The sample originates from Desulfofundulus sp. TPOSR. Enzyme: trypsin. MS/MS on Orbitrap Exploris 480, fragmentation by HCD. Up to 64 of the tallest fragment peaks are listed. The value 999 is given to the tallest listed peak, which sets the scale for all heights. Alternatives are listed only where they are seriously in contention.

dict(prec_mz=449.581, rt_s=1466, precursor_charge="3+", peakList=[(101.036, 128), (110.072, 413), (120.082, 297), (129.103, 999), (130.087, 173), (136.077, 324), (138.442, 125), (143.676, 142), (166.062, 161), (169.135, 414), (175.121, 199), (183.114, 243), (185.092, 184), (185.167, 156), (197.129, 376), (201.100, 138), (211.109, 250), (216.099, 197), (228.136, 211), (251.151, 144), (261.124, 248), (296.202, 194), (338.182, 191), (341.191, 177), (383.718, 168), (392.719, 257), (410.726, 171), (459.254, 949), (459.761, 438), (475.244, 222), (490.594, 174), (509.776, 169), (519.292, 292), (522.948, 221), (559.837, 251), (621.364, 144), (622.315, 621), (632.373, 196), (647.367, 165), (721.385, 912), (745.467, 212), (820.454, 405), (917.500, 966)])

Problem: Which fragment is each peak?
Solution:
110.072,imm H
120.082,imm F
136.077,imm Y
169.135,int. PV-CO
175.121,y1+
197.129,int. PV
211.109,b2-NH3+
216.099,int. NT
228.136,b2+
338.182,y2+
410.726,y6++
459.254,y7++
475.244,y3+
509.776,y8++
622.315,y4+
721.385,y5+
820.454,y6+
917.500,y7+

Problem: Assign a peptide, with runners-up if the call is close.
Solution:
#1 LNTTPVVFHYR - 99%